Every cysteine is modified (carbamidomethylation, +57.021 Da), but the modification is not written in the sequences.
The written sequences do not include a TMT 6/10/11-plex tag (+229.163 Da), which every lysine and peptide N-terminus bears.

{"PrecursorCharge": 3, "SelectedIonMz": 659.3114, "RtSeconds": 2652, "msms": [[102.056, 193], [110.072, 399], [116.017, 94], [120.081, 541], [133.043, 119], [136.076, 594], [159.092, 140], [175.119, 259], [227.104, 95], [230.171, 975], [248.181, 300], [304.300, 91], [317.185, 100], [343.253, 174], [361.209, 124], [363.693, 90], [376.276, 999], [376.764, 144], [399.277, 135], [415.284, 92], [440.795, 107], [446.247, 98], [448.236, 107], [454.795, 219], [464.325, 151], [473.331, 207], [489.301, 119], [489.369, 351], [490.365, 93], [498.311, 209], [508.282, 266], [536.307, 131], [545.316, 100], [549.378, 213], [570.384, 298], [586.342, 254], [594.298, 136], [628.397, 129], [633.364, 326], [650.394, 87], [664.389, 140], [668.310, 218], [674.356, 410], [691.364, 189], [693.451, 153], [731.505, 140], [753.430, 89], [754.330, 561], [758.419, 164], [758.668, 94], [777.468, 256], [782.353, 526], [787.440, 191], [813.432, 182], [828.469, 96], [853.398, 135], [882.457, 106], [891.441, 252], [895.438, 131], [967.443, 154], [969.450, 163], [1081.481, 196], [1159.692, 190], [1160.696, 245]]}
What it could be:
* MFCNINNVCNFASR | 99%
PTMs: only the fixed ones
Chemical formula: C80[13C]4H131N24[15N]O24S3
Monoisotopic mass: 1974.9065 Da
Matched intensity: 30%
Backbone bonds with an ion: 10 of 13
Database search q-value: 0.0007
Protein: Collagen type IV alpha 5 chain (Col4a5, A0ABK0LJB9)
Residues: 1525-1538
Species: Rattus norvegicus
Neutral mass: 1974.912 Da
Interpreted peaks: [(175.119, "y1 +R"), (594.298, "y5"), (754.330, "y6 +C"), (853.398, "y7 +V"), (967.443, "y8 +N"), (1081.481, "y9 +N"), (361.209, "b1 +M"), (508.282, "b2 +F"), (668.310, "b3 +C"), (782.353, "b4 +N"), (895.438, "b5 +I"), (120.081, "imm. F"), (133.043, "imm. C(cam)"), (230.171, "whole tag")]

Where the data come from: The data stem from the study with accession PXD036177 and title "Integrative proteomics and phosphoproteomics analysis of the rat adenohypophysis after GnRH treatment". The sample is from Rattus norvegicus. Recorded for this sample: material: adenohypophysis; multiplexed conditions: negative control and GnRH (gonadorelin) treated. The enzyme used for digestion was trypsin. MS2 spectra: HCD, acquired on Q Exactive HF.